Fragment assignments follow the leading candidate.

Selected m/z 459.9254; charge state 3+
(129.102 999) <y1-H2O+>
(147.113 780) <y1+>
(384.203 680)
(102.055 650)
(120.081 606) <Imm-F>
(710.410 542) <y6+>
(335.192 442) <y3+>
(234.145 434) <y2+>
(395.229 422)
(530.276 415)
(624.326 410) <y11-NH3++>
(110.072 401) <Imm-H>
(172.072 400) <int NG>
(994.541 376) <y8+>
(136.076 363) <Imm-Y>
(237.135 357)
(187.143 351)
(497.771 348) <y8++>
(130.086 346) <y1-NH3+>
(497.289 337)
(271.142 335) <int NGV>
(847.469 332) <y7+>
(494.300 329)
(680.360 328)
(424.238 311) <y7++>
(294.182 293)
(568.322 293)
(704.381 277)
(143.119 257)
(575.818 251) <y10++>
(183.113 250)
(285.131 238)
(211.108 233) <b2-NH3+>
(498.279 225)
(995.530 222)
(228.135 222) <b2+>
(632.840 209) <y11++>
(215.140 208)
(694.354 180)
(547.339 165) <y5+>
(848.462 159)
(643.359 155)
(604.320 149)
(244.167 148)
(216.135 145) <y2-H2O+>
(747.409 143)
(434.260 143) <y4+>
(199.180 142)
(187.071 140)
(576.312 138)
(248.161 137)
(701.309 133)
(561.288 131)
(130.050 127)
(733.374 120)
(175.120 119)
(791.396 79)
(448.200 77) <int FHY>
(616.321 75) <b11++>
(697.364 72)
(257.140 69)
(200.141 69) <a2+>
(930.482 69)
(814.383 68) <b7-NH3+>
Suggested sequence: INGVFHYIVTSK (0.90)
Chemical formula: C65H100N16O17
Matched intensity: 52%
Protein match: Peroxisomal multifunctional enzyme type 2 (100123018, A0A7M7G8S9)
Observed mass: 1376.754 Da
Order not shown by the fragments: G3-V4
Apparently also in the isolation window: VHFIAEGEVTFK, 3+, precursor 459.58. Ions: 237.135 = b2+; 294.182 = y2+; 384.203 = b3+; 395.229 = y3+; 494.300 = y4+; 497.289 = b4+; 568.322 = b5+; 680.360 = y6+; 697.364 = b6+

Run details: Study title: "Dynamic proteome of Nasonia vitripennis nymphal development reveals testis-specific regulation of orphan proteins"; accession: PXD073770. The biological material was derived from Nasonia vitripennis. Protein cleavage by trypsin. Mass spectrometer used: Q Exactive HF.